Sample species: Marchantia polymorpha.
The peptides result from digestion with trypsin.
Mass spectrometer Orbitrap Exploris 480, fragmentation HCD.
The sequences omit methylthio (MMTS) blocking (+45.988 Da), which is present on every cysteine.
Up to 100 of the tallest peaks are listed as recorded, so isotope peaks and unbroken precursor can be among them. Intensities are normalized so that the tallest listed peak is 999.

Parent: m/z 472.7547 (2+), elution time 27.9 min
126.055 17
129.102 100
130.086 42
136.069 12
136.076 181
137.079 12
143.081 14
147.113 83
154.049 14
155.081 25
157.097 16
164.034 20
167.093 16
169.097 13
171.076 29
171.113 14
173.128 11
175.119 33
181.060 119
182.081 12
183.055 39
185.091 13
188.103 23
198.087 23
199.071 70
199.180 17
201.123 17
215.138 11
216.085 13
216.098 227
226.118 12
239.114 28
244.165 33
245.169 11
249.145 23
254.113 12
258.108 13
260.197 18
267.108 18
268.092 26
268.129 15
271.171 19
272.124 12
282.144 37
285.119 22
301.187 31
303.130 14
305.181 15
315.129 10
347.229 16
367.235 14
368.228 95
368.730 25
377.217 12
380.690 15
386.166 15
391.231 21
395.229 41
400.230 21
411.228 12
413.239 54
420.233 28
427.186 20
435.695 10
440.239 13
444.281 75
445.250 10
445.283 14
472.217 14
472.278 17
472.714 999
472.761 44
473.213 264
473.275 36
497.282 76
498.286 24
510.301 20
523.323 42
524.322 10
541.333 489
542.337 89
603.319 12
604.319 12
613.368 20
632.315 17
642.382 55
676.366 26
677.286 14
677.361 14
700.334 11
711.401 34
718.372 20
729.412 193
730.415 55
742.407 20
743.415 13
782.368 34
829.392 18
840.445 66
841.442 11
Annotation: 147.11 = y1 +K | 260.20 = y2 +L | 347.23 = y3 +S | 444.28 = y4 +P | 541.33 = y5 +P | 271.17 = y5++ | 642.38 = y6 +T | 729.41 = y7 +S | 216.10 = b2 +SQ | 303.13 = b3 +S | 129.10 = y1-H2O | 130.09 = y1-NH3 | 523.32 = y5-H2O | 711.40 = y7-H2O | 840.45 = y8-NH3 | 420.23 = y8-H2O++ | 198.09 = b2-H2O | 199.07 = b2-NH3 | 285.12 = b3-H2O | 386.17 = b4-H2O | 188.10 = a2 | 157.10 = int. PS-CO | 173.13 = int. SL-CO | 185.09 = int. PS | 201.12 = int. SL | 282.14 = int. PPS | 395.23 = int. PPSL | 445.28 = y4 isotope | 524.32 = y5-H2O isotope | 542.34 = y5 isotope | 730.42 = y7 isotope | 841.44 = y8-NH3 isotope
Peptide matches:
1. SQSTPPSLK - high, 99%
Backbone bonds with an ion: 7 of 8; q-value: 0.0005